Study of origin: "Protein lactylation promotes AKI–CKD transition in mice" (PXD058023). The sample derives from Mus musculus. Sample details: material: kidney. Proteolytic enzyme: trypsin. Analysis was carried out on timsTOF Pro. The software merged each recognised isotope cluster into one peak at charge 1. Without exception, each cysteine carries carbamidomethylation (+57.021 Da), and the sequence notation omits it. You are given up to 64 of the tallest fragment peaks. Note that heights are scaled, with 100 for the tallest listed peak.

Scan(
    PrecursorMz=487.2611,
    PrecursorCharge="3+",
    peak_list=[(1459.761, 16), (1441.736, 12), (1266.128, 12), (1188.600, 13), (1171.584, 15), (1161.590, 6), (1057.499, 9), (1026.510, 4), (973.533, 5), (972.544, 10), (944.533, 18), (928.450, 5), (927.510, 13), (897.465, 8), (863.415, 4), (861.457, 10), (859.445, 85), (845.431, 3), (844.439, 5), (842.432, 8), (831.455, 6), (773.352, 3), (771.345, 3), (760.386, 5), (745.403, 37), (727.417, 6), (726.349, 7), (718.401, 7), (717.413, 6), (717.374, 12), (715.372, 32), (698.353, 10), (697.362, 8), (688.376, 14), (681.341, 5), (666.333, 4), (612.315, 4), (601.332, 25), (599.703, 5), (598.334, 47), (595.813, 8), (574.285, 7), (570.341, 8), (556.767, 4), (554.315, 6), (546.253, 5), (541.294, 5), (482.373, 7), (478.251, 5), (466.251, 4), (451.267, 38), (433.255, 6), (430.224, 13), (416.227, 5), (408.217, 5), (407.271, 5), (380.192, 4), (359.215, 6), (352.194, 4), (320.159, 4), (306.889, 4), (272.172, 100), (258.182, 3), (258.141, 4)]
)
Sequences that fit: {"VK[+86.0368]HFFNITDPR": "85%"}
Molecular formula: C68H102N18O18
Calculated monoisotopic mass: 1458.7619 Da
Explained intensity: 62%
Protein match: Sideroflexin-2 (Sfxn2, Q925N2)
Residues: 24-34
Observed mass: 1458.761 Da
Order not shown by the fragments: V1-H3, I7-D9, P10-R11
Peak annotations:
* 272.17 = y(2)
* 430.22 = b(6) 2+
* 433.26 = b(3)-H2O
* 451.27 = b(3)
* 478.25 = b(7)-NH3 2+
* 570.34 = a(4)
* 598.33 = b(4)
* 601.33 = y(5)
* 697.36 = y(6)-H2O
* 698.35 = y(6)-NH3
* 715.37 = y(6)
* 717.41 = a(5)
* 745.40 = b(5)
* 831.46 = a(6)
* 844.44 = y(7)-H2O
* 859.45 = b(6)
* 1171.58 = b(9)-NH3
* 1188.60 = b(9)
* 1459.76 = precursor